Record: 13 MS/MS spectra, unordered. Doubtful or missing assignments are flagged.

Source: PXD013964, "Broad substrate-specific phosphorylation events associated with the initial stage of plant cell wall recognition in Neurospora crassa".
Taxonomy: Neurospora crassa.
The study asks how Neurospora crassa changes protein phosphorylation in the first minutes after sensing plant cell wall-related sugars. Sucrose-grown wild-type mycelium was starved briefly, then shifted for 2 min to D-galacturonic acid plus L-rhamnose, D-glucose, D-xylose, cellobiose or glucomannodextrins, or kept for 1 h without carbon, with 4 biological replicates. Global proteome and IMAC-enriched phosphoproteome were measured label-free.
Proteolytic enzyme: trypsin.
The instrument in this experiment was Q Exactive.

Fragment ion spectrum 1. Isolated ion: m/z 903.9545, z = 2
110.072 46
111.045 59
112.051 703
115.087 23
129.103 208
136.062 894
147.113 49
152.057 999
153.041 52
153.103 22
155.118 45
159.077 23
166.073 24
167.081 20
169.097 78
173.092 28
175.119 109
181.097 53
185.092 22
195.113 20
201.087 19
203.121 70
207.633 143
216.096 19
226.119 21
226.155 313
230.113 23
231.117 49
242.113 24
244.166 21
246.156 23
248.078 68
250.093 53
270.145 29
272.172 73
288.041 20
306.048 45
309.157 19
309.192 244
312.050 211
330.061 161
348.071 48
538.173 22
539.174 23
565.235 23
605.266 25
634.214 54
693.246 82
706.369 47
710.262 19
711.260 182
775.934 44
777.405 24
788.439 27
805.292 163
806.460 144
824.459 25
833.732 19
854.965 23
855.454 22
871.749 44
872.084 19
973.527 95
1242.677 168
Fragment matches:
| m/z | ion |
|---|---|
| 129.103 | y1-H2O |
| 147.113 | y1 |
| 159.077 | b2 |
| 242.113 | b3-H3PO4 |
| 565.235 | b5 |
| 706.369 | y7 |
| 775.934 | y16-H3PO4^2+ |
| 777.405 | y8 |
| 854.965 | prec-H3PO4^2+ |
| 973.527 | y10 |
| 1242.677 | y13 |
Leading candidate: TGT(+79.97)PKPATPVAGTSTNVK
Confidence in the match: 85%
Modifications: phosphorylation on T3; Cleavages seen: 6 of 17

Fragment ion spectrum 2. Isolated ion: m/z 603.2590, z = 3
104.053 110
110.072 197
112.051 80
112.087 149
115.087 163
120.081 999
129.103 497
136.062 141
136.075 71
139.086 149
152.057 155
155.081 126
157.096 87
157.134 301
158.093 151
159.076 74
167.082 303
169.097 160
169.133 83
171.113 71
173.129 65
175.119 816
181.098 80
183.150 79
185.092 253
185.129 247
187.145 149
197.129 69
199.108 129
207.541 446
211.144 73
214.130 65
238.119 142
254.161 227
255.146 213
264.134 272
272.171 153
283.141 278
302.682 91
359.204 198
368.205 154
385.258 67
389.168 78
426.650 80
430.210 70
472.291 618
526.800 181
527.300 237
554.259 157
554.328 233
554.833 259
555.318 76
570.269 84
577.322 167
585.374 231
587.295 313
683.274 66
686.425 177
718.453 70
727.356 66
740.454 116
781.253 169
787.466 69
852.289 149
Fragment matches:
| m/z | ion |
|---|---|
| 112.087 | immonium R-NH3 |
| 158.093 | y1-NH3 |
| 175.119 | y1 |
| 214.130 | b2 |
| 254.161 | y2-H2O |
| 255.146 | y2-NH3 |
| 272.171 | y2 |
| 359.204 | y3 |
| 426.650 | b8-H3PO4^2+ |
| 472.291 | y4 |
| 585.374 | y5 |
| 686.425 | y6 |
| 781.253 | b7-H3PO4 |
| 787.466 | y7 |
| 852.289 | b8-H3PO4 |
Leading candidate: RGS(+79.97)TDS(+79.97)DAATTIISPR
Confidence in the match: 55%
Close rivals: RGST(+79.97)DS(+79.97)DAATTIISPR [25%]; RGS(+79.97)T(+79.97)DSDAATTIISPR [15%]
Positional isomers that this scan does not fully resolve.

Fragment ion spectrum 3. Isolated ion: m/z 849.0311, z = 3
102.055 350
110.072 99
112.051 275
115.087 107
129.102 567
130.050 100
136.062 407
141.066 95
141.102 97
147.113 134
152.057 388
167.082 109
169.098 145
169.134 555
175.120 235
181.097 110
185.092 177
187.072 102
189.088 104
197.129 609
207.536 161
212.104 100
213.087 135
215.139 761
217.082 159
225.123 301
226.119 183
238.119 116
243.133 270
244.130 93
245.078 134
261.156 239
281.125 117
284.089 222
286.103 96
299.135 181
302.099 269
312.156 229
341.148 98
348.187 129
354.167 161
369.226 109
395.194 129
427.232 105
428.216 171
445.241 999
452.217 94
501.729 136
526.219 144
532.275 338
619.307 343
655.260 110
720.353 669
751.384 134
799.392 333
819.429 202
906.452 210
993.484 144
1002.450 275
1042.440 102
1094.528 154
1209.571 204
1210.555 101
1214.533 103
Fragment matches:
| m/z | ion |
|---|---|
| 102.055 | a1 |
| 129.102 | y1-H2O |
| 147.113 | y1 |
| 167.082 | int SP-H2O |
| 169.134 | int PV-CO |
| 185.092 | int SP |
| 187.072 | int EG |
| 189.088 | int TS |
| 197.129 | int PV |
| 215.139 | a2 |
| 217.082 | int DT |
| 225.123 | b2-H2O |
| 243.133 | b2 |
| 244.130 | y2-NH3 |
| 245.078 | int DE |
| 261.156 | y2 |
| 281.125 | int PSN-H2O |
| 284.089 | int EGD-H2O |
| 299.135 | int PSN |
| 302.099 | int EGD |
| 312.156 | int PVD |
| 348.187 | y3 |
| 354.167 | b3-H2O |
| 427.232 | y4-H2O |
| 428.216 | y4-NH3 |
| 445.241 | y4 |
| 526.219 | b5-H2O |
| 532.275 | y5 |
| 619.307 | y6 |
| 655.260 | b6-H2O |
| 720.353 | y7 |
| 819.429 | y8 |
| 906.452 | y9 |
| 993.484 | y10 |
| 1042.440 | b11-H3PO4 |
| 1094.528 | y11 |
| 1209.571 | y12 |
Leading candidate: ELEGDEAGTGT(+79.97)PVDTSSVTSSPSNK
Confidence in the match: 80%
Close rivals: ELEGDEAGT(+79.97)GTPVDTSSVTSSPSNK [20%]
Positional isomers that this scan does not fully resolve.

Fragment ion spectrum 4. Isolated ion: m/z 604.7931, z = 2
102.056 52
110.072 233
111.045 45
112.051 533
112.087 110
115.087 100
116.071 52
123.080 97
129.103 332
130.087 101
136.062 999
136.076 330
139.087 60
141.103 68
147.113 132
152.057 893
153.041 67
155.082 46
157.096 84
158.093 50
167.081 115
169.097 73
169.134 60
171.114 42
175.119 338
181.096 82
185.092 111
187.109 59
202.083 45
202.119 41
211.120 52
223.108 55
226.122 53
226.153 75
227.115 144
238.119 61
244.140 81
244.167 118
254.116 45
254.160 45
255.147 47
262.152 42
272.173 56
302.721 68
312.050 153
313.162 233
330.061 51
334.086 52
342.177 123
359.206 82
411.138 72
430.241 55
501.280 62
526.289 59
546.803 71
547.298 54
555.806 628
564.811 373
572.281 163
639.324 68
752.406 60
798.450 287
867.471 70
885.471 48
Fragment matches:
| m/z | ion |
|---|---|
| 112.087 | immonium R-NH3 |
| 158.093 | y1-NH3 |
| 175.119 | y1 |
| 227.115 | b2-NH3 |
| 244.140 | b2 |
| 262.152 | y2 |
| 313.162 | b3-H3PO4 |
| 342.177 | y3-NH3 |
| 359.206 | y3 |
| 411.138 | b3 |
| 430.241 | y4 |
| 501.280 | y5 |
| 555.806 | prec-H3PO4^2+ |
| 752.406 | b8-H3PO4 |
| 798.450 | y8 |
| 867.471 | y9-H3PO4 |
Leading candidate: SRS(+79.97)PSLAAPSR
Confidence in the match: 99%
Modifications: phosphorylation on S3; Cleavages seen: 7 of 10

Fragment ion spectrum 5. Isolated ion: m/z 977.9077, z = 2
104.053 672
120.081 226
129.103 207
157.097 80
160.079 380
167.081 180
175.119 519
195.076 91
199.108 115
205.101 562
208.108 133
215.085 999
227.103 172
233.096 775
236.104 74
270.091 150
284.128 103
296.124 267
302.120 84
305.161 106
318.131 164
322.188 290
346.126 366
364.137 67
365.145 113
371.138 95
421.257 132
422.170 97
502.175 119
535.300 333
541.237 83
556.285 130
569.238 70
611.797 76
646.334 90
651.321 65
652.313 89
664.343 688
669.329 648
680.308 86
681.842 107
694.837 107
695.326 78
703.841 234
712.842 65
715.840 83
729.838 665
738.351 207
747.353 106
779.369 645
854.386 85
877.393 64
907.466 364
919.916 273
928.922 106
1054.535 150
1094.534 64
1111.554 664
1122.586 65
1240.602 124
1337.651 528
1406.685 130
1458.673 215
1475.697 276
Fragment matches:
| m/z | ion |
|---|---|
| 104.053 | immonium M |
| 120.081 | immonium F |
| 175.119 | y1 |
| 199.108 | int PE-CO |
| 205.101 | a2 |
| 215.085 | b2-H2O |
| 227.103 | int PE |
| 233.096 | b2 |
| 305.161 | y2-NH3 |
| 322.188 | y2 |
| 346.126 | b3-H2O |
| 364.137 | b3 |
| 421.257 | y3 |
| 535.300 | y4 |
| 556.285 | y9^2+ |
| 611.797 | y10-H2O^2+ |
| 646.334 | y5-H2O |
| 664.343 | y5 |
| 669.329 | y11^2+ |
| 703.841 | y12-H3PO4^2+ |
| 747.353 | y13-H3PO4^2+ |
| 779.369 | y6 |
| 907.466 | y7 |
| 928.922 | prec-H3PO4^2+ |
| 1054.535 | y8 |
| 1094.534 | y9-NH3 |
| 1111.554 | y9 |
| 1240.602 | y10 |
| 1337.651 | y11 |
| 1406.685 | y12-H3PO4 |
Leading candidate: MTMSS(+79.97)PEGFKDENVFR
Confidence in the match: 98%
Modifications: phosphorylation on S5; Cleavages seen: 13 of 15

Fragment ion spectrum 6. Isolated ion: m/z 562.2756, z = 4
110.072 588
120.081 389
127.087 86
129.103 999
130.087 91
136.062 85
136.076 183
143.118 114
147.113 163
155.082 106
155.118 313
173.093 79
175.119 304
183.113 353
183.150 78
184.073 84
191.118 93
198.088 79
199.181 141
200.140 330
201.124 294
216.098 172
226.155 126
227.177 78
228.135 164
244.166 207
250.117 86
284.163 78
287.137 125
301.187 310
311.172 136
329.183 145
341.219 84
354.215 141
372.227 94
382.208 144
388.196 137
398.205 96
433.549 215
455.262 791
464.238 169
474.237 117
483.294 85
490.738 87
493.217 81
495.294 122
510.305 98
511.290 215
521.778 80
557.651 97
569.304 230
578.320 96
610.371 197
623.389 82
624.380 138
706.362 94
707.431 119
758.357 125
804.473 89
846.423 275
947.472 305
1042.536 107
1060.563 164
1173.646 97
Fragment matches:
| m/z | ion |
|---|---|
| 110.072 | immonium H |
| 175.119 | y1 |
| 354.215 | y6^2+ |
| 490.738 | b9^2+ |
| 610.371 | y5 |
| 707.431 | y6 |
| 804.473 | y7 |
Leading candidate: SSHMSSHILPST(+79.97)PPPPQLPR
Confidence in the match: 40%
Close rivals: SSHMSSHILPS(+79.97)TPPPPQLPR [25%]; S(+79.97)SHMSSHILPSTPPPPQLPR [5%]; SSHMS(+79.97)SHILPSTPPPPQLPR [5%]
Positional isomers that this scan does not fully resolve.

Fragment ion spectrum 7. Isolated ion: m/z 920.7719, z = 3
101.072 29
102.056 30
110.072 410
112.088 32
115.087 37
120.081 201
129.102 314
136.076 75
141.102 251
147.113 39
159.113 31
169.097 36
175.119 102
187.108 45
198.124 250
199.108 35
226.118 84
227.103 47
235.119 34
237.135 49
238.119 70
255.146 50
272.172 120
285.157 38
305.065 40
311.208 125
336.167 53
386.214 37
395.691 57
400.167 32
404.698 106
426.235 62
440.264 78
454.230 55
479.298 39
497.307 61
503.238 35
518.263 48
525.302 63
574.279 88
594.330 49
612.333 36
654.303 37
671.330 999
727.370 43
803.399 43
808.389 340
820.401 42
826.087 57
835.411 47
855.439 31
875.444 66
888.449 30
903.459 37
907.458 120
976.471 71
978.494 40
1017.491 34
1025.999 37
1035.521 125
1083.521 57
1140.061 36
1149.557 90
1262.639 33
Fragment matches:
| m/z | ion |
|---|---|
| 102.056 | immonium E |
| 110.072 | immonium H |
| 112.088 | immonium R-NH3 |
| 159.113 | a2 |
| 169.097 | b2-H2O |
| 175.119 | y1 |
| 187.108 | b2 |
| 235.119 | int HP |
| 237.135 | int VH |
| 255.146 | y2-NH3 |
| 272.172 | y2 |
| 285.157 | int LNG |
| 336.167 | y6^2+ |
| 386.214 | y3 |
| 400.167 | int PGMN |
| 404.698 | y7^2+ |
| 454.230 | y8^2+ |
| 497.307 | b5-H3PO4 |
| 518.263 | y10^2+ |
| 574.279 | y5 |
| 612.333 | b6-H3PO4 |
| 654.303 | y6-NH3 |
| 671.330 | y6 |
| 808.389 | y7 |
| 875.444 | y16^2+ |
| 907.458 | y8 |
| 976.471 | y18^2+ |
| 978.494 | y9 |
| 1017.491 | y19-NH3^2+ |
| 1025.999 | y19^2+ |
| 1035.521 | y10 |
| 1083.521 | y20^2+ |
| 1140.061 | y21^2+ |
| 1149.557 | y11 |
| 1262.639 | y12 |
Leading candidate: VSS(+79.97)KIDVSDKTEELNGAVHPGMNPR
Confidence in the match: 80%
Close rivals: VS(+79.97)SKIDVSDKTEELNGAVHPGMNPR [20%]
Positional isomers that this scan does not fully resolve.

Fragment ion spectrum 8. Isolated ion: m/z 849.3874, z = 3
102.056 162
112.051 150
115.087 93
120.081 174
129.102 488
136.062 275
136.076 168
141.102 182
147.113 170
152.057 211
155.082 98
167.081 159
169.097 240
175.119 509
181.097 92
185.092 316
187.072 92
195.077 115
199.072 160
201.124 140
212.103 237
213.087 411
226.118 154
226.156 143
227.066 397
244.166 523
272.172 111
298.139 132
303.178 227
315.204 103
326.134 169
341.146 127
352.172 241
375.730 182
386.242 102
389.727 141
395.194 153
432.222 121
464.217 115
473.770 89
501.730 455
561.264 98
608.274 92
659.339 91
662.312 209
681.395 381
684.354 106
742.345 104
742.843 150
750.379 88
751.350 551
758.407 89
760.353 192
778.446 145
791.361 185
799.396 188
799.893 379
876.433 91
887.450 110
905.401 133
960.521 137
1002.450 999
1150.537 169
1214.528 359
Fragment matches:
| m/z | ion |
|---|---|
| 102.056 | immonium E |
| 129.102 | y1-H2O |
| 147.113 | y1 |
| 226.156 | y2-H2O |
| 244.166 | y2 |
| 315.204 | y3 |
| 386.242 | y4 |
| 659.339 | y7 |
| 758.407 | y8 |
| 799.893 | y16^2+ |
| 887.450 | y9 |
Leading candidate: (+42.01)-MSDVEENTVPASEEVEVSADAAPK
Confidence in the match: 90%
Modifications: acetylation on the N-terminus; Cleavages seen: 8 of 23

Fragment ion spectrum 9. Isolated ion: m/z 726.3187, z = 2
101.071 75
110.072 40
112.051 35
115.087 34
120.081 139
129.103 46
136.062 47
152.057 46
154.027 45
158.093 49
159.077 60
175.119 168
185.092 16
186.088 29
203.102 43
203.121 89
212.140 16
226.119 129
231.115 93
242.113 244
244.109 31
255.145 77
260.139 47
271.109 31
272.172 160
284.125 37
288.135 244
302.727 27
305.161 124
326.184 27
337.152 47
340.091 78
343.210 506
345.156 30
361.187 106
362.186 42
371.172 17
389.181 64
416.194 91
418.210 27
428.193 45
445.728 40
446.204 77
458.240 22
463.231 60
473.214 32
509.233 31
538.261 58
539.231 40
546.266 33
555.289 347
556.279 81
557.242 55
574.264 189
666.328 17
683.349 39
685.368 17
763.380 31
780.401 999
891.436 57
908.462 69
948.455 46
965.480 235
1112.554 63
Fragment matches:
| m/z | ion |
|---|---|
| 101.071 | immonium Q |
| 120.081 | immonium F |
| 158.093 | y1-NH3 |
| 159.077 | b2 |
| 175.119 | y1 |
| 186.088 | int GQ |
| 226.119 | int QP |
| 242.113 | b3-H3PO4 |
| 255.145 | y2-NH3 |
| 272.172 | y2 |
| 284.125 | int PDA |
| 326.184 | y3-NH3 |
| 340.091 | b3 |
| 343.210 | y3 |
| 389.181 | b4-H3PO4 |
| 445.728 | y8-H2O^2+ |
| 446.204 | b5-H3PO4 |
| 458.240 | y4 |
| 509.233 | int PQPDA |
| 538.261 | y5-NH3 |
| 555.289 | y5 |
| 574.264 | b6-H3PO4 |
| 666.328 | y6-NH3 |
| 683.349 | y6 |
| 763.380 | y7-NH3 |
| 780.401 | y7 |
| 891.436 | y8-NH3 |
| 908.462 | y8 |
| 948.455 | y9-NH3 |
| 965.480 | y9 |
| 1112.554 | y10 |
Leading candidate: TGT(+79.97)FGQPQPDAPR
Confidence in the match: 95%
Modifications: phosphorylation on T3; Cleavages seen: 11 of 12

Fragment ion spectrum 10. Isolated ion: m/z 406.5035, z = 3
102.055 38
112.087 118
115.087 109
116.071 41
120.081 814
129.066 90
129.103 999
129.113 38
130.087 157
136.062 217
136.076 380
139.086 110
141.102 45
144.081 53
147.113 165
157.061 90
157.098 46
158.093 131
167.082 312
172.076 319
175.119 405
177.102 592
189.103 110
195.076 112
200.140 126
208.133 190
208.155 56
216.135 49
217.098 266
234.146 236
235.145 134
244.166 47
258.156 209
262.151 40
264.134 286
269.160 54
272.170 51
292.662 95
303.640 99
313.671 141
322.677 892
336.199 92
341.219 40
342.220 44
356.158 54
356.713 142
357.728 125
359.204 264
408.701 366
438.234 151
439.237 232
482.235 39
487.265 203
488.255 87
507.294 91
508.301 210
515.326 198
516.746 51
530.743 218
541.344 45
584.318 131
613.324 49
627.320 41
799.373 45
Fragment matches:
| m/z | ion |
|---|---|
| 102.055 | immonium E |
| 112.087 | immonium R-NH3 |
| 120.081 | immonium F |
| 129.113 | immonium R |
| 157.061 | b2-H3PO4 |
| 158.093 | y1-NH3 |
| 175.119 | y1 |
| 258.156 | y4^2+ |
| 262.151 | y2 |
| 313.671 | y5-H2O^2+ |
| 322.677 | y5^2+ |
| 359.204 | y3 |
| 408.701 | y7^2+ |
| 482.235 | y8^2+ |
| 516.746 | y9-H3PO4^2+ |
| 627.320 | y5-NH3 |
| 799.373 | y7-NH3 |
Leading candidate: SS(+79.97)FGDERPSR
Confidence in the match: 85%
Close rivals: S(+79.97)SFGDERPSR [10%]
Positional isomers that this scan does not fully resolve.
Modifications: phosphorylation on S2; Cleavages seen: 7 of 9

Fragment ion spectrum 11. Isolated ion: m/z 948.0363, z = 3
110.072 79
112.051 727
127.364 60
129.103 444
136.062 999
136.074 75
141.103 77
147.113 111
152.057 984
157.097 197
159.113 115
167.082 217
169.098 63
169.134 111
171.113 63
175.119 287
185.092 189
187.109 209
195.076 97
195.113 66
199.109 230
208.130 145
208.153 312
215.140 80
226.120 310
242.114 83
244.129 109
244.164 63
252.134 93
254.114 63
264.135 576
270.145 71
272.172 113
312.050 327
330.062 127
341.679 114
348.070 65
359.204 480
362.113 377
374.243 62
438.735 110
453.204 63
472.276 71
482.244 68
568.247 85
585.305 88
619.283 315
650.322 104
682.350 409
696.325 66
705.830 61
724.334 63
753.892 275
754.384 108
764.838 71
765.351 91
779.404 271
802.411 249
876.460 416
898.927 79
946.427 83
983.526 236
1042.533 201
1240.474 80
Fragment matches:
| m/z | ion |
|---|---|
| 110.072 | immonium H |
| 136.074 | immonium Y |
| 159.113 | a2 |
| 169.098 | b2-H2O |
| 175.119 | y1 |
| 187.109 | b2 |
| 341.679 | y6^2+ |
| 359.204 | y3 |
| 362.113 | int PPS(+79.97) |
| 438.735 | y8^2+ |
| 453.204 | b4 |
| 568.247 | b5 |
| 585.305 | y5 |
| 619.283 | y11^2+ |
| 682.350 | y6 |
| 779.404 | y7 |
| 876.460 | y8 |
| 1042.533 | y10-H3PO4 |
Leading candidate: SVEHDYYDDGQS(+79.97)EPPS(+79.97)PPPPEPSR
Confidence in the match: 55%
Close rivals: SVEHDY(+79.97)YDDGQSEPPS(+79.97)PPPPEPSR [15%]; SVEHDYY(+79.97)DDGQSEPPS(+79.97)PPPPEPSR [15%]
Positional isomers that this scan does not fully resolve.

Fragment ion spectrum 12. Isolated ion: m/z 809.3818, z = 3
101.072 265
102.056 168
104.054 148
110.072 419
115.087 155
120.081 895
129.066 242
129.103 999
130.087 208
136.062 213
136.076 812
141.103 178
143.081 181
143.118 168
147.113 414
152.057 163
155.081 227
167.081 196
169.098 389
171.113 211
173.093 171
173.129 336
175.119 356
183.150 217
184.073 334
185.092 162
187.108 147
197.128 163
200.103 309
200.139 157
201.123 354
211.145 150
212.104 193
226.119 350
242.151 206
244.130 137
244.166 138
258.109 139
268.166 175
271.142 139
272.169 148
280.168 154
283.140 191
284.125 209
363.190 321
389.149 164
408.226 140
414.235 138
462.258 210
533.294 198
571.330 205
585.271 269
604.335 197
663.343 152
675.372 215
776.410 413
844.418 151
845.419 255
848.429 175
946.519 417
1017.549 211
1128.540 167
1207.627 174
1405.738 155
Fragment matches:
| m/z | ion |
|---|---|
| 104.054 | immonium M |
| 129.103 | y1-H2O |
| 130.087 | y1-NH3 |
| 147.113 | y1 |
| 173.093 | y3-H2O^2+ |
| 200.103 | int AGA |
| 242.151 | int LAG |
| 244.130 | y2-H2O |
| 271.142 | int AGAA |
| 363.190 | y3 |
| 462.258 | y4 |
| 533.294 | y5 |
| 585.271 | b13-H3PO4^2+ |
| 604.335 | y6 |
| 675.372 | y7 |
| 776.410 | y8 |
| 946.519 | y10 |
| 1017.549 | y11 |
Leading candidate: SMS(+79.97)PSRGGDALAGAAAGITAAAVTDK
Confidence in the match: 40%
Close rivals: S(+79.97)MSPSRGGDALAGAAAGITAAAVTDK [40%]; SMSPS(+79.97)RGGDALAGAAAGITAAAVTDK [10%]
Positional isomers that this scan does not fully resolve.

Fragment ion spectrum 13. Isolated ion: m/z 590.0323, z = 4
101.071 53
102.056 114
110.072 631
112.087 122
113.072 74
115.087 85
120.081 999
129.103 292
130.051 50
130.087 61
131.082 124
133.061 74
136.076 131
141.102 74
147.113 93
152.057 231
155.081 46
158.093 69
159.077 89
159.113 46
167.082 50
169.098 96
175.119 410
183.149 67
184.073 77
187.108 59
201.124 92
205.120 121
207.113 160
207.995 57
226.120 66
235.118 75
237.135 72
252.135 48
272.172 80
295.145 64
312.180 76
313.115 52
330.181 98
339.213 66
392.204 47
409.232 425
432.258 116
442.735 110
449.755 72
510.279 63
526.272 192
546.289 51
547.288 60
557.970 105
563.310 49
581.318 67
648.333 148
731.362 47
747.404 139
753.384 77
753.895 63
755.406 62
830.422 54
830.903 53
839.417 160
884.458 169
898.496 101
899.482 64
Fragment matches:
| m/z | ion |
|---|---|
| 102.056 | immonium E |
| 110.072 | immonium H |
| 112.087 | immonium R-NH3 |
| 158.093 | y1-NH3 |
| 175.119 | y1 |
| 205.120 | y3^2+ |
| 312.180 | y2 |
| 339.213 | b3-H2O |
| 392.204 | y3-NH3 |
| 409.232 | y3 |
| 510.279 | y4 |
| 563.310 | y5-H2O |
| 581.318 | y5 |
| 753.384 | b14-H3PO4^2+ |
| 755.406 | b7-H3PO4 |
| 830.903 | b15^2+ |
| 839.417 | b16-H3PO4^2+ |
Leading candidate: RLSVST(+79.97)EPRPGVEDGDATPHR selected as M+1
Confidence in the match: 90%
Modifications: phosphorylation on T6; Cleavages seen: 6 of 20